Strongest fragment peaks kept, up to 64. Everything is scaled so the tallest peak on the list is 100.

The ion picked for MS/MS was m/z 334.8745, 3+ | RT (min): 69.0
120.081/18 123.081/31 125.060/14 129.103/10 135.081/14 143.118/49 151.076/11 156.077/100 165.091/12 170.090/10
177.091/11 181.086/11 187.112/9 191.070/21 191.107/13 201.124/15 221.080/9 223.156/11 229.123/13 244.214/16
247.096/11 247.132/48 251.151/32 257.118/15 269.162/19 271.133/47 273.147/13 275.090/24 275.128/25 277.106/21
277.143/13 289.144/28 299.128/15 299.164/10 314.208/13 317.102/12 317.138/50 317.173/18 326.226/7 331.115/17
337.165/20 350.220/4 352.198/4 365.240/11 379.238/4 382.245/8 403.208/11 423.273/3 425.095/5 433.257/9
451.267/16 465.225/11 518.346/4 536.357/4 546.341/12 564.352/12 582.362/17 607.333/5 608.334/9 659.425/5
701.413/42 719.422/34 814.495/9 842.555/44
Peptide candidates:
#1 AVLHTVLLH | 99%
Mods: none | Precursor error: -0.5 ppm | Matched intensity: 32% | Bonds covered: 5 of 8 | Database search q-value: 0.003 | Source protein: Autophagy-related protein 101 (ATG101, Q9BSB4) | Neutral mass: 1001.602 Da | Order taken from the database: A1-L3, T5-V6
Peak annotations: 156.077 is y1+; 269.162 is y2+; 382.245 is y3+; 582.362 is y5+; 719.422 is y6+; 251.151 is y2-H2O+; 564.352 is y5-H2O+; 701.413 is y6-H2O+; 814.495 is y7-H2O+; 143.118 is a2+; 314.208 is internal TVL; 350.220 is internal VLH; 352.198 is internal LHT; 451.267 is internal VLHT

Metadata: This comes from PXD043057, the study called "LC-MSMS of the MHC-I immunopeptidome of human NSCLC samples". Sample species: Homo sapiens. Recorded for this sample: material: lung tumor tissue; clinical group: non-small cell lung carcinoma; extract: MHC class I immunoprecipitation (W6/32), eluted peptides. The workflow contained no protease digestion step. The data come from orbitrap.